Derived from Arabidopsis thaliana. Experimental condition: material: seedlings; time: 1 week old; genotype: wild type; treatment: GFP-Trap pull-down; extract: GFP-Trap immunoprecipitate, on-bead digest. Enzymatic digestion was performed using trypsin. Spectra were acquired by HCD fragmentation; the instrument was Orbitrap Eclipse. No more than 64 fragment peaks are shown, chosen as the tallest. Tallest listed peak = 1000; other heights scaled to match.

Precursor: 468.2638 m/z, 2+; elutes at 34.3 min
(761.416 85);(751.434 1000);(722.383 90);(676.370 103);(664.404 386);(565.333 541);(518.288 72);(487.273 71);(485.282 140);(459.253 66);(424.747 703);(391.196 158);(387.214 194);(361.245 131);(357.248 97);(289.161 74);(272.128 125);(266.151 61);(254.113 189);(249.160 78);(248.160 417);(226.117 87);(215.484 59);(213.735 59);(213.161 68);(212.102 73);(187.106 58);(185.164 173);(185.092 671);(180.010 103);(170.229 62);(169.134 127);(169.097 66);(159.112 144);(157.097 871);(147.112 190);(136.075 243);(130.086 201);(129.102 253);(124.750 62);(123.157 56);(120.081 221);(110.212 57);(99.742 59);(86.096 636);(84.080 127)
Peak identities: y(1) = 147.112; y(2) = 248.160; y(3) = 361.245; y(5) = 565.333; y(6) = 664.404; y(7) = 751.434; y(8)(2+) = 424.747; b(2) = 185.092; y(1)-H2O = 129.102; y(1)-NH3 = 130.086; b(3)-H2O = 254.113; a(2) = 157.097; precursor-H2O(2+) = 459.253; internal SV-CO = 159.112; internal SV-H2O = 169.097; internal SV = 187.106; internal SVGF = 391.196; imm(K-NH3) = 84.080; imm(L/I) = 86.096; imm(F) = 120.081
Best hit: SPSVGFITK
Estimated probability: 0.99
Explained intensity: 74%
Backbone bonds with an ion: 7 of 8
Precursor neutral mass: 934.513 Da